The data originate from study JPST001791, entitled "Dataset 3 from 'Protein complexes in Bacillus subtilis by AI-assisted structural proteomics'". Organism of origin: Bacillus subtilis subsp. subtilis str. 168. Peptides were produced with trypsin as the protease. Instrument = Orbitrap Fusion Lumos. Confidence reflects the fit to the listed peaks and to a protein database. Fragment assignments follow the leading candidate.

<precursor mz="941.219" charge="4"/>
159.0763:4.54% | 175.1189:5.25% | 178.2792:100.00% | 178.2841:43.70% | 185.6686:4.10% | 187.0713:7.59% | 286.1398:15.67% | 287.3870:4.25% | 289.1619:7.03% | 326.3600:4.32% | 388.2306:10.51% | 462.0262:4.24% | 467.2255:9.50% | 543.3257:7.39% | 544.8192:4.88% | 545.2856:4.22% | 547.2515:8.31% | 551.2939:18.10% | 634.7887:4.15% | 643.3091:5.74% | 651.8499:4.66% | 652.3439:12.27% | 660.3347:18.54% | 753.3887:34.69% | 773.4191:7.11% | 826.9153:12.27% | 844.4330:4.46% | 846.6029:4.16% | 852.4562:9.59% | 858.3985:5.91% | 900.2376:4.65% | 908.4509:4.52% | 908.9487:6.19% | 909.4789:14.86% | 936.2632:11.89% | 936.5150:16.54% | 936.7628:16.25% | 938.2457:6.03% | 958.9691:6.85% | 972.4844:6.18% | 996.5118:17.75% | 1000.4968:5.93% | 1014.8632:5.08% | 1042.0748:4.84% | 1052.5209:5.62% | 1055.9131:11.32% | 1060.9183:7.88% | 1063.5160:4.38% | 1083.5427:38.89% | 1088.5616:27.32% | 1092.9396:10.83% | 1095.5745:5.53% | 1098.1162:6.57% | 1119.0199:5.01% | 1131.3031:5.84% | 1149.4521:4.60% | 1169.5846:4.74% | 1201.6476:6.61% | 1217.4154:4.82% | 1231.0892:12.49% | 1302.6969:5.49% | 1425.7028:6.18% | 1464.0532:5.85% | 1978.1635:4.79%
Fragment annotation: 175.1189 y1 +R | 289.1619 y2 +N | 388.2306 y3 +V | 551.2939 y4 +Y | 652.3439 y5 +T | 753.3887 y6 +T | 852.4562 y7 +V | 909.4789 y8 +G | 996.5118 y9 +S | 1083.5427 y10 +S | 1425.7028 y13 +DNL | 826.9153 y16²⁺ +GAV | 908.4509 y17²⁺ +Y | 958.9691 y18²⁺ +T | 187.0713 b2 +DA | 286.1398 b3 +V | 547.2515 b5 +FN | 660.3347 b6 +I | 773.4191 b7 +I | 1088.5616 b10 +SEV | 1201.6476 b11 +I | 1302.6969 b12 +T | 643.3091 b6-NH3 | 159.0763 a2 | 908.9487 y17²⁺ isotope
ID: DAVFNIISEVITGDNASVTYGAVDNLSSGVTTYVNR (prob. 99%)
Mods: none | Molecular formula: C163H257N43O59 | Cleavages seen: 22 of 35 | Protein match: Iron-sulfur cluster assembly protein SufD (sufD, O32165) | Protein's organism: Bacillus subtilis